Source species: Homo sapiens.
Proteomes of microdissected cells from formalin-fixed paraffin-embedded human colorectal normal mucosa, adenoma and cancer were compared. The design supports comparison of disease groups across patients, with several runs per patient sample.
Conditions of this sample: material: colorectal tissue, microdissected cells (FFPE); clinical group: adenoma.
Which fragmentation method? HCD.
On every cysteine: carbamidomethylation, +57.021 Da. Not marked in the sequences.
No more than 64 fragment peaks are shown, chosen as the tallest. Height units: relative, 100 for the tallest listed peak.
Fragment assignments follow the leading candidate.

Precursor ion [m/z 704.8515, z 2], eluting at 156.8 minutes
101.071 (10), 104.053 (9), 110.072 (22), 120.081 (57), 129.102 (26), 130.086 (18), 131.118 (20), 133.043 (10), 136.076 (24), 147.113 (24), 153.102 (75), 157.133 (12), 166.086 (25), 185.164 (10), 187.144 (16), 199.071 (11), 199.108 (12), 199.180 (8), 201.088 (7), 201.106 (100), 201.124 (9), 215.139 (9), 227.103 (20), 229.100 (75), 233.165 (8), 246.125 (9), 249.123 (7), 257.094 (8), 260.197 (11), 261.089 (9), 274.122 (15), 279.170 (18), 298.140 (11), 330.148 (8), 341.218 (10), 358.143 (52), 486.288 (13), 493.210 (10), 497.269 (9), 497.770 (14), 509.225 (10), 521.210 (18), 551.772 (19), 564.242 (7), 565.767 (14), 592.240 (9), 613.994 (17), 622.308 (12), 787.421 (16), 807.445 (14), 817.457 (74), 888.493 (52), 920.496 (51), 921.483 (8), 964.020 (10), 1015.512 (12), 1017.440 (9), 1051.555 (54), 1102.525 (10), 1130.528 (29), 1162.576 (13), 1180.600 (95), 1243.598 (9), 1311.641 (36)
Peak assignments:
104.053 imm M
120.081 imm F
136.076 imm Y
166.086 y_1
201.106 a_2
229.100 b_2
261.089 ME internal
279.170 y_2
330.148 a_3
358.143 b_3
493.210 a_4
509.225 b_9²⁺
521.210 b_4
565.767 b_10²⁺
592.240 b_5
622.308 b_11²⁺
817.457 y_7
888.493 y_8
1017.440 b_9
1051.555 y_9
1130.528 b_10
1162.576 y_10-H2O
1180.600 y_10
1243.598 b_11
1311.641 y_11
Peptide matches:
#1 PMEYAPRDGILF: 99%
Mods: none; Error: +2.0 ppm; Bond coverage: 8 of 11; Source protein: Clarin-3 (CLRN3, Q8NCR9); Protein's organism: Homo sapiens; Precursor neutral mass: 1407.688 Da